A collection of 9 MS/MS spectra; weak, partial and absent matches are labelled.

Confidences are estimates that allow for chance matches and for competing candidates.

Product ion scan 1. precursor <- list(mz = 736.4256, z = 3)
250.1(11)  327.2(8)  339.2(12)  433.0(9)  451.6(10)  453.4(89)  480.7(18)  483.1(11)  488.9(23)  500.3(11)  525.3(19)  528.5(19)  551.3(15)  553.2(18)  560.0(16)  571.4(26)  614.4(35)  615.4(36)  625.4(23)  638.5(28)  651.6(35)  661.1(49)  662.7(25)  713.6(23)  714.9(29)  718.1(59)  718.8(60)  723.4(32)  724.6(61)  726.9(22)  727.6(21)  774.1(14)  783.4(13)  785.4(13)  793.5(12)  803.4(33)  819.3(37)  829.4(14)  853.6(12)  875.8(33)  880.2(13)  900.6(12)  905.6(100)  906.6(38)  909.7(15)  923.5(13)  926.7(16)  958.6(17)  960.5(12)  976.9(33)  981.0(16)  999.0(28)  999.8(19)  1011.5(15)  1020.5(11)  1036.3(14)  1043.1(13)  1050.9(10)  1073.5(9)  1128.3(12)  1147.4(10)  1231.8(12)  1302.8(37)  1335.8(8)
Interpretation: APSTTIPK[+8.0142]ENLAAPAVLPVSSK[+8.0142] (confidence 0.90)
Theoretical neutral mass: 2206.2544 Da; Residues whose order the peaks leave open: A1-P2, P7-A12, P14-V16, P18-K22
Annotated peaks:
339.2	b4-H2O
453.4	y9 2+
488.9	y10 2+
525.3	y5
571.4	b6
638.5	y6
651.6	y19 3+ or b13 2+
785.4	b16 2+
819.3	y16 2+
875.8	y17 2+
905.6	y9
906.6	y9 M+1
958.6	y10-H2O
976.9	y19 2+
1020.5	y20 2+
1231.8	b12
1302.8	b13

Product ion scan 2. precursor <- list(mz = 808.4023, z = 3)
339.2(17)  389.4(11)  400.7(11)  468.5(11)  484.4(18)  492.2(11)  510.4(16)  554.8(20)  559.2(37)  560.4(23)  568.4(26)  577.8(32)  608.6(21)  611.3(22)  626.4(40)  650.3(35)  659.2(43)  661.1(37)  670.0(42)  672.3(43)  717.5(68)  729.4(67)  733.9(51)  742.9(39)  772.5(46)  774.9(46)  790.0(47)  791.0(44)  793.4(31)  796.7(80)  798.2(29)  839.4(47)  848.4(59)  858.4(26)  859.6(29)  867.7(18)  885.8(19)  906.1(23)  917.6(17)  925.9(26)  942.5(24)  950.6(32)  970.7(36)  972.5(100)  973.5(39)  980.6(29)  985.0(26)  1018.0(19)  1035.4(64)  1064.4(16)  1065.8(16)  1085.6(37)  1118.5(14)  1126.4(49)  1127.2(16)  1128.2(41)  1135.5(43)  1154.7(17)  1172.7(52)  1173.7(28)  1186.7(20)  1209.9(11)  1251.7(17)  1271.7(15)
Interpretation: SLDK[+8.0142]ENQESLVSLNEGGMETVK[+8.0142] (confidence 0.90)
Theoretical neutral mass: 2422.1868 Da; Residues whose order the peaks leave open: S1-L10, G17-M18, T20-K22
Annotated peaks:
484.4	y4
626.4	b11 2+
670.0	b12 2+
672.3	y6
729.4	y7
848.4	b15 2+
858.4	y8
867.7	b16-H2O 2+
970.7	b18 2+
972.5	y9
973.5	y9 M+1
1035.4	b19 2+
1085.6	y10
1135.5	b21 2+ or b10-NH3
1172.7	y11
1173.7	y11 M+1
1251.7	b11
1271.7	y12

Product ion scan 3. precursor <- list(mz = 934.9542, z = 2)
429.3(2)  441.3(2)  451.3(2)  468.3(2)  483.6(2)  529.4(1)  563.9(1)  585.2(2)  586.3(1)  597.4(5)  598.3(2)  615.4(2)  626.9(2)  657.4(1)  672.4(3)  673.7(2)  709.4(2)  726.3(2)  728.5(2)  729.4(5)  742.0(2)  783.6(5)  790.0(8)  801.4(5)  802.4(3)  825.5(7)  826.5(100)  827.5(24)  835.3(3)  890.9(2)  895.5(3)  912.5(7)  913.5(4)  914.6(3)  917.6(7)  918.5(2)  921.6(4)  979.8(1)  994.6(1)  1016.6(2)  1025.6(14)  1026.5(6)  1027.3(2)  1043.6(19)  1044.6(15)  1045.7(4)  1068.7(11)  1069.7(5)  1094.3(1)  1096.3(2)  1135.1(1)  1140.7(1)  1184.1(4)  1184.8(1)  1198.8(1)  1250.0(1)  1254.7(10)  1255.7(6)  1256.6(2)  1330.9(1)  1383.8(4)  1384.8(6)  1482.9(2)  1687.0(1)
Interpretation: SLGEVEWELPGSGSQQR[+10.0083] (confidence 0.99)
Theoretical neutral mass: 1867.8940 Da; Residues whose order the peaks leave open: S1-E4, E8-L9, S12-S14, Q15-R17
Annotated peaks:
441.3	y3
468.3	b5-H2O
597.4	b6-H2O
615.4	b6
672.4	y6
729.4	y7
742.0	y13 2+
801.4	b7
802.4	b7 M+1
826.5	y8
827.5	y8 M+1
912.5	b8-H2O
921.6	y9-H2O
1025.6	b9-H2O
1026.5	b9-H2O M+1
1043.6	b9
1044.6	b9 M+1
1068.7	y10
1069.7	y10 M+1
1254.7	y11
1255.7	y11 M+1
1383.8	y12
1482.9	y13

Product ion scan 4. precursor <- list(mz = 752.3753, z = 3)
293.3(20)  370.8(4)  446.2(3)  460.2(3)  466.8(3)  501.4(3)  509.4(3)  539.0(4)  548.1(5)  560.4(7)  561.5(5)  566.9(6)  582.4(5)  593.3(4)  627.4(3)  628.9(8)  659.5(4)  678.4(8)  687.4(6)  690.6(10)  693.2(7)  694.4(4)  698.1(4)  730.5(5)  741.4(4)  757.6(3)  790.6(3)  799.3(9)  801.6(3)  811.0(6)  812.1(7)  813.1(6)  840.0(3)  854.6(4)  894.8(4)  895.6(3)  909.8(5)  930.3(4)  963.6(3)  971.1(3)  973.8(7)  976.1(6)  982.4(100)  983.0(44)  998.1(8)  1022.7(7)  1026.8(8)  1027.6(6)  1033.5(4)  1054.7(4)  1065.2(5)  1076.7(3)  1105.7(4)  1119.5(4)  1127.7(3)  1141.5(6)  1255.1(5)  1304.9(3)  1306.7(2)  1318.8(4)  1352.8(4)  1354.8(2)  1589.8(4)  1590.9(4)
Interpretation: no peptide assigned

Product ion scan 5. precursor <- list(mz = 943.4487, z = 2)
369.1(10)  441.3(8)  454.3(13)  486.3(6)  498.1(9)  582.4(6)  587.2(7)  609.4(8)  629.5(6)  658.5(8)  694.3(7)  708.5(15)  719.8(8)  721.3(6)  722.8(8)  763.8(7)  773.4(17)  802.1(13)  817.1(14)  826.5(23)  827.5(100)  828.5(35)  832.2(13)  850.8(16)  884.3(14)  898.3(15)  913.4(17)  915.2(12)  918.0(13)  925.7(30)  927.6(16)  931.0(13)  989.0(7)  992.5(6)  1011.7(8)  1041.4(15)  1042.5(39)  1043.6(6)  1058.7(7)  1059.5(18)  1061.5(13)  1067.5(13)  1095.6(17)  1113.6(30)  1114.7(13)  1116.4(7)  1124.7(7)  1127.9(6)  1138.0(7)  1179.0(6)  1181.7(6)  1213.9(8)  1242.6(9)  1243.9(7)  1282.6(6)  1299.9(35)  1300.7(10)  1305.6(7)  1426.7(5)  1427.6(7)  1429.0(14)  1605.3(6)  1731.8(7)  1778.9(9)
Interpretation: LTDEQGEASQPFEGLEK[+8.0142] (confidence 0.99)
Theoretical neutral mass: 1884.8833 Da; Residues whose order the peaks leave open: L1-E4, S9-Q10, P11-E13, G14-E16
Annotated peaks:
441.3	b4-H2O
454.3	y4
587.2	b5
773.4	b7
826.5	b8-H2O
827.5	y7
828.5	y7 M+1
913.4	b9-H2O
1041.4	b10-H2O
1042.5	y9
1043.6	y9 M+1
1059.5	b10
1095.6	y10-H2O
1113.6	y10
1114.7	y10 M+1
1242.6	y11
1282.6	y12-NH3
1299.9	y12
1300.7	y12 M+1
1427.6	y13
1731.8	b16

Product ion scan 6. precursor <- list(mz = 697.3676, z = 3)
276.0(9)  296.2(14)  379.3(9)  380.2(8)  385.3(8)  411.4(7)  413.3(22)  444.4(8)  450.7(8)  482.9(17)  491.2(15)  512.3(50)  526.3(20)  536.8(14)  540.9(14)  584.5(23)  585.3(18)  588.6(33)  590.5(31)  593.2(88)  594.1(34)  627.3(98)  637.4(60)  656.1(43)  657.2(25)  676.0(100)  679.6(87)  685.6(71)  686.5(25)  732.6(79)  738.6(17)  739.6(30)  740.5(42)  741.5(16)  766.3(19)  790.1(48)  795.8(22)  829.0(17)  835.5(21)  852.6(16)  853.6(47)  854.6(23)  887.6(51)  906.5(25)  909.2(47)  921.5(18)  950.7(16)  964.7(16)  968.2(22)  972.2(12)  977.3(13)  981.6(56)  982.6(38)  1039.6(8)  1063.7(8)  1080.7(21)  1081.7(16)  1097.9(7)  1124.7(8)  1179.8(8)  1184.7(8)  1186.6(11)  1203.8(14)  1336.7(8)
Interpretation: NQK[+8.0142]VVEEAPSIFLDPETR[+10.0083] (confidence 0.90)
Theoretical neutral mass: 2089.0811 Da; Residues whose order the peaks leave open: N1-K3, V4-E7, P9-I11, P15-R18
Annotated peaks:
379.3	b3
444.4	y7 2+
512.3	y4
536.8	b10-H2O 2+
593.2	y10 2+
627.3	y5
676.0	b12 2+
732.6	b13 2+
740.5	y6
741.5	y6 M+1
790.1	b14 2+
835.5	b7
887.6	y7
906.5	b8
1184.7	y10
1203.8	b11

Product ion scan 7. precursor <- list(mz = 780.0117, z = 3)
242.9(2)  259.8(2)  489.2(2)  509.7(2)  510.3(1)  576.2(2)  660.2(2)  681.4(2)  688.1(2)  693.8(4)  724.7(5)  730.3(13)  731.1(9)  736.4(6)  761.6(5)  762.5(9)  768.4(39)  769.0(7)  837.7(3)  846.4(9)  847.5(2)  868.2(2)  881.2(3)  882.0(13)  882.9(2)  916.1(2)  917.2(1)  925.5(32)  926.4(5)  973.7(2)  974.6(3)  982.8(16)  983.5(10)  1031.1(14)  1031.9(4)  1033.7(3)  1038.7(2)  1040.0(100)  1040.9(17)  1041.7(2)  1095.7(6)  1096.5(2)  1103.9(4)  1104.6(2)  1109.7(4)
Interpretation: MQNDSAENETAEGEEK[+8.0142]R[+10.0083]ESR[+10.0083] (confidence 0.99)
Theoretical neutral mass: 2337.0133 Da; Residues whose order the peaks leave open: E7-R20
Annotated peaks:
489.2	b4
576.2	b5
693.8	y18 3+
846.4	y14 2+
882.0	y15 2+
925.5	y16 2+
982.8	y17 2+
1031.1	y18-H2O 2+
1040.0	y18 2+
1103.9	y19 2+

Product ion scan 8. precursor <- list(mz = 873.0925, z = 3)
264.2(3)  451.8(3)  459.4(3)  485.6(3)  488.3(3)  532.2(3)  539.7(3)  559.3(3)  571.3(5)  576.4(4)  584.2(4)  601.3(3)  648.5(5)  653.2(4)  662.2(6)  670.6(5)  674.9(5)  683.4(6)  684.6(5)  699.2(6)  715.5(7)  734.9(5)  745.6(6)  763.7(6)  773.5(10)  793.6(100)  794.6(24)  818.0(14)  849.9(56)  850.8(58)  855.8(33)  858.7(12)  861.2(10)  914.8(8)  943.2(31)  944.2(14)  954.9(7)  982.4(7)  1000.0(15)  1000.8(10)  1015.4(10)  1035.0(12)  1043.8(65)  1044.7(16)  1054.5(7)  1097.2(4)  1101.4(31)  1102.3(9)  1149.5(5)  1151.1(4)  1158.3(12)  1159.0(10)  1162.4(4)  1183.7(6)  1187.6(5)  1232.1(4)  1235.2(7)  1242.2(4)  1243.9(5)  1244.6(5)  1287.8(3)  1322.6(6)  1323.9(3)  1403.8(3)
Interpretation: MGNNDSNGELPR[+10.0083]PENLADTTVVQK[+8.0142] (confidence 0.99)
Theoretical neutral mass: 2616.2569 Da; Residues whose order the peaks leave open: G2-N3, P11-R12, P13-N15, L16-D18, T19-Q23
Annotated peaks:
532.2	b5
648.5	b12 2+
683.4	y6
793.6	y14 2+
849.9	y15 2+
914.8	y16 2+
943.2	y17 2+
982.4	y9
1000.0	y18 2+
1015.4	b10-NH3
1035.0	y19-H2O 2+ or y19-NH3 2+
1043.8	y19 2+
1101.4	y20 2+
1158.3	y21 2+
1232.1	b23 2+
1243.9	y23 2+
1322.6	y12

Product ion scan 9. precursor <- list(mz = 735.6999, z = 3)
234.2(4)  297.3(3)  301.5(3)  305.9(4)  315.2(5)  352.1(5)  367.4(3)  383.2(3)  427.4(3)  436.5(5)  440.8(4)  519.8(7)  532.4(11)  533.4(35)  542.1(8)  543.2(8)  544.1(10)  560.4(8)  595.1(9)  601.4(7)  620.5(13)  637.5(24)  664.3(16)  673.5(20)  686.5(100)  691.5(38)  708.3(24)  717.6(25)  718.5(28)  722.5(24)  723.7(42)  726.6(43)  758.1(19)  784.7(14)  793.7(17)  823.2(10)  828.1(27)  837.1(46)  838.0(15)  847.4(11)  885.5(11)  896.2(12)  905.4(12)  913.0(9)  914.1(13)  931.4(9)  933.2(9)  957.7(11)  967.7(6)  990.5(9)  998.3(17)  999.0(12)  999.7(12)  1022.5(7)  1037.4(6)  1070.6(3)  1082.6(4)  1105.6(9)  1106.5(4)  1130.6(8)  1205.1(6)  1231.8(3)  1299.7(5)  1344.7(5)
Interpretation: R[+10.0083]YWEEETTPAAVAASPGPPR[+10.0083] (confidence 0.99)
Theoretical neutral mass: 2204.0765 Da; Residues whose order the peaks leave open: R1-T7, P9-A10, P18-R20
Annotated peaks:
436.5	y4
533.4	y5
542.1	y12-H2O 2+
601.4	y13 2+
620.5	y6
637.5	b10 2+
691.5	y7
722.5	b12 2+
758.1	b13 2+
784.7	b14-H2O 2+
793.7	b14 2+
828.1	b15-H2O 2+
837.1	b15 2+
885.5	b16 2+ or b6-H2O
914.1	b17 2+
1082.6	y12-H2O
1105.6	b8
1106.5	b8 M+1
1344.7	b11

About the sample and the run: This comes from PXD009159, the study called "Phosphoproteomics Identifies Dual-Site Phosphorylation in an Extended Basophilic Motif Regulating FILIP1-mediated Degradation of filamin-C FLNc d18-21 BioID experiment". The sample is from Mus musculus. The study asks which proteins lie close to the filamin-C (FLNc) Ig-like domains 18-21, including its unique insert, in contracting mouse myotubes, using quantitative BioID. SILAC-labelled C2 myotubes expressing BirA* alone, BirA*-FLNc d18-21 with biotin, or BirA*-FLNc d18-21 without biotin were mixed 1:1:1 before streptavidin pull-down. Conditions of this sample: strain: C2; material: myotubes; treatment: electrical pulse stimulation 4 h; time: differentiation day 4; extract: streptavidin pull-down of biotinylated proteins; mixed conditions: BirA* control, BirA*-FLNc d18-21 with biotin, BirA*-FLNc d18-21 without biotin. Proteolytic enzyme: trypsin. Spectra were acquired on LTQ Orbitrap Elite. Fragment masses are of low resolution, good to about 0.5 m/z.